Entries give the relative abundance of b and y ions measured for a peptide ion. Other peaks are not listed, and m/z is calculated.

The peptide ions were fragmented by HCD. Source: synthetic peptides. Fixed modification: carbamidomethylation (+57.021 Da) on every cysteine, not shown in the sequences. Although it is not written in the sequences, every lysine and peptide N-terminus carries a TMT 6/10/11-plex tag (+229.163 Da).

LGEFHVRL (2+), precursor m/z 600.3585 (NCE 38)
mz 132.10 intensity 6 = y1
mz 288.20 intensity 13 = y2
mz 343.25 intensity 38 = b1
mz 387.27 intensity 13 = y3
mz 400.28 intensity 8 = b2
mz 407.23 intensity 99 = b5^2+
mz 456.76 intensity 19 = b6^2+
mz 524.33 intensity 12 = y4
mz 529.32 intensity 74 = b3
mz 534.81 intensity 50 = b7^2+
mz 671.40 intensity 40 = y5
mz 676.39 intensity 100 = b4
mz 813.45 intensity 39 = b5
mz 857.46 intensity 53 = y7
mz 912.51 intensity 22 = b6

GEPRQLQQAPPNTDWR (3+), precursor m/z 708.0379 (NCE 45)
mz 175.12 intensity 44 = y1
mz 287.19 intensity 12 = b1
mz 335.20 intensity 7 = b4^2+
mz 361.20 intensity 100 = y2
mz 399.23 intensity 4 = b5^2+
mz 416.23 intensity 39 = b2
mz 443.21 intensity 1 = y7^2+
mz 455.77 intensity 6 = b6^2+
mz 476.23 intensity 3 = y3
mz 513.29 intensity 2 = b3
mz 519.80 intensity 12 = b7^2+
mz 583.83 intensity 19 = b8^2+
mz 619.35 intensity 10 = b9^2+
mz 667.87 intensity 2 = b10^2+
mz 669.39 intensity 6 = b4
mz 691.32 intensity 3 = y5
mz 773.42 intensity 3 = b12^2+
mz 788.37 intensity 8 = y6
mz 853.94 intensity 2 = y14^2+
mz 881.46 intensity 2 = b14^2+
mz 885.42 intensity 13 = y7
mz 910.53 intensity 3 = b6
mz 956.46 intensity 4 = y8
mz 974.50 intensity 1 = b15^2+
mz 1038.59 intensity 5 = b7
mz 1084.52 intensity 2 = y9
mz 1166.65 intensity 4 = b8
mz 1212.58 intensity 1 = y10
mz 1237.69 intensity 3 = b9

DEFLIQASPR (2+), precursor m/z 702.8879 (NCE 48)
mz 175.12 intensity 43 = y1
mz 272.17 intensity 39 = y2
mz 345.20 intensity 69 = b1
mz 359.20 intensity 10 = y3
mz 430.24 intensity 10 = y4
mz 474.24 intensity 93 = b2
mz 558.30 intensity 6 = y5
mz 621.31 intensity 100 = b3
mz 671.38 intensity 5 = y6
mz 734.39 intensity 76 = b4
mz 784.47 intensity 4 = y7
mz 847.48 intensity 16 = b5
mz 931.54 intensity 4 = y8
mz 975.53 intensity 4 = b6
mz 1060.58 intensity 7 = y9

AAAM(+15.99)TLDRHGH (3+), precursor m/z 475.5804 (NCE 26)
mz 156.08 intensity 61 = y1
mz 213.10 intensity 26 = y2
mz 253.63 intensity 33 = y4^2+
mz 350.16 intensity 5 = y3
mz 367.69 intensity 7 = y6^2+
mz 372.24 intensity 4 = b2
mz 418.21 intensity 8 = y7^2+
mz 443.28 intensity 29 = b3
mz 538.29 intensity 17 = b8^2+
mz 562.77 intensity 3 = y10^2+
mz 590.32 intensity 14 = b4
mz 606.82 intensity 36 = b9^2+
mz 621.29 intensity 30 = y5
mz 635.33 intensity 100 = b10^2+
mz 691.36 intensity 14 = b5
mz 734.37 intensity 10 = y6
mz 835.42 intensity 11 = y7
mz 919.48 intensity 7 = b7